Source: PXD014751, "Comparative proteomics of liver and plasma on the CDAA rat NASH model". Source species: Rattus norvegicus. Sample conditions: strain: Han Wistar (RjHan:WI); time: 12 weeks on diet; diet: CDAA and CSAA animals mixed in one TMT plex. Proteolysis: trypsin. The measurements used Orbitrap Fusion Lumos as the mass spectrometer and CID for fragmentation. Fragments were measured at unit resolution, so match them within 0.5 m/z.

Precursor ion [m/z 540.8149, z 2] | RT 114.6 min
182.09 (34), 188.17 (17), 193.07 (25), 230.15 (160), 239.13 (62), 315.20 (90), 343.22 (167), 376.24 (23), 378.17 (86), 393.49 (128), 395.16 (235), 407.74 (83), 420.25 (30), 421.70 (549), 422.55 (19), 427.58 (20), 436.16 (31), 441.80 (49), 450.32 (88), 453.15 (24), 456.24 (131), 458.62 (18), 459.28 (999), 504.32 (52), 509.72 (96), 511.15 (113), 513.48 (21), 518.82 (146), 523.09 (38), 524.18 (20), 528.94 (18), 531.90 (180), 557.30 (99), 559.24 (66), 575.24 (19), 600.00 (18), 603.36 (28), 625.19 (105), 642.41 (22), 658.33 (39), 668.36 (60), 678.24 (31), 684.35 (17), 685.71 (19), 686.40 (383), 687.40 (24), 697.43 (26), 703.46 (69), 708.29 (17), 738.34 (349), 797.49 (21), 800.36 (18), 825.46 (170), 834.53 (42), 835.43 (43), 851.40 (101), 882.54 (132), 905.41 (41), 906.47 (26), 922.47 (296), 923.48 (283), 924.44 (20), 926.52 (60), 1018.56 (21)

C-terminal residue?
Tyrosine (Y).

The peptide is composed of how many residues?
It has 7 residues.

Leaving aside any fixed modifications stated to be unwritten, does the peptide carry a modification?
Yes, list a TMT 6/10/11-plex tag on the N-terminus.

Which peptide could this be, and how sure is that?
[+229.1629]-ILTERGY
How sure: 0.99

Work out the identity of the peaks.
y1 (182.09); y2 (239.13); a1 (315.20); b1 (343.22); y3-NH3 (378.17); y3 (395.16); b5^2 (421.70); b6^2 (450.32); b2 (456.24); precursor-H2O^2 (531.90); b3 (557.30); y5 (625.19); b4-H2O (668.36); b4 (686.40); b4+i (687.40); y6 (738.34); b5-NH3 (825.46); b6-NH3 (882.54)

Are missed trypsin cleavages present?
1: after R5.

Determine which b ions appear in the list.
b1, b2, b3, b4, b5 and b6.